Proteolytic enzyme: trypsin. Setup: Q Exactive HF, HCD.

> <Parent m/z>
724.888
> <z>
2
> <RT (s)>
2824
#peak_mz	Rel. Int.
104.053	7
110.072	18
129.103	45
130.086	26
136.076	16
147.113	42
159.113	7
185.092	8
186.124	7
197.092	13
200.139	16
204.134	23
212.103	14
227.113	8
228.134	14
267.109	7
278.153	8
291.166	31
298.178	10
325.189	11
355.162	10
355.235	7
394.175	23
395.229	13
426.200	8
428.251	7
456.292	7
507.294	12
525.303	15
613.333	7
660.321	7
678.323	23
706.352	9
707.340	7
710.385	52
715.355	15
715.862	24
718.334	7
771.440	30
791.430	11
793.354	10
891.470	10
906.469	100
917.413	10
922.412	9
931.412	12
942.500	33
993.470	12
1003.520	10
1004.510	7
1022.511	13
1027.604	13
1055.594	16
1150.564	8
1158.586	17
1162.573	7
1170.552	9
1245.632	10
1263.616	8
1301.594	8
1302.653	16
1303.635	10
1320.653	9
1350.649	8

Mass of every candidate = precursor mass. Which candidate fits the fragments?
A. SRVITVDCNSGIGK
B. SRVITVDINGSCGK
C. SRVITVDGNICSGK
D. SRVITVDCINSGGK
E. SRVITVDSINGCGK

Result: C, SRVITVDGNICSGK.

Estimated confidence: 0.90
Assigned peaks:
ion	m/z
y1 +K	147.113
y2 +G	204.134
y3 +S	291.166
y4 +C	394.175
y7 +GNI	678.323
y8 +D	793.354
y10 +TV	993.470
b4	456.292
b7 +TVD	771.440
b9 +GN	942.500
b10 +I	1055.594
b11 +C	1158.586
b12 +S	1245.632
b13 +G	1302.653
y1-18	129.103
y1-17	130.086
y2-18	186.124
y7-18	660.321
b2-17	227.113